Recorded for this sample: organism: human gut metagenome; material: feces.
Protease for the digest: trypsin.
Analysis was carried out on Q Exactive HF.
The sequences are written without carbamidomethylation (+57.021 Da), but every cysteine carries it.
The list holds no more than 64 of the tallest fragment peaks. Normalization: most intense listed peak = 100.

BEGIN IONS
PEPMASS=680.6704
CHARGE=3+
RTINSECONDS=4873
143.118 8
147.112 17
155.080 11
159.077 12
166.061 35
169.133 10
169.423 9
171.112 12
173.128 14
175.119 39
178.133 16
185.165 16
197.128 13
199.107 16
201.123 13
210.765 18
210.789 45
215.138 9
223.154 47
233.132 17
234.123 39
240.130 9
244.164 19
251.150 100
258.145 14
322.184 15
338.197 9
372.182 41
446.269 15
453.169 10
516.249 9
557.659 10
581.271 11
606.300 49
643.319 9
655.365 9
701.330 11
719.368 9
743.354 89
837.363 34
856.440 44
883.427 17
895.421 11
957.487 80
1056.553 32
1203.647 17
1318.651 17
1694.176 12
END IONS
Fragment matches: 175.119 y1 +R, 446.269 y4 +GIT, 606.300 y5 +C, 743.354 y6 +H, 372.182 y6^2, 856.440 y7 +L, 957.487 y8 +T, 1056.553 y9 +V, 1318.651 y11 +DF, 895.421 y16^2, 251.150 b2 +LH, 322.184 b3 +A, 837.363 b8, 223.154 a2, 143.118 GI-CO internal, 171.112 GI internal, 173.128 VT-CO internal, 197.128 TL-H2O internal, 201.123 VT internal, 215.138 TL internal, 453.169 HAED internal
What it could be:
1. LHAEDGVDFVTLHCGITR - almost certain, 99%
Modifications: only the fixed ones | Molecular formula: C88H138N26O28S | Calculated mass: 2038.9895 Da | Intensity explained: 62% | Bond coverage: 11 of 17 | Measured neutral mass: 2038.989 Da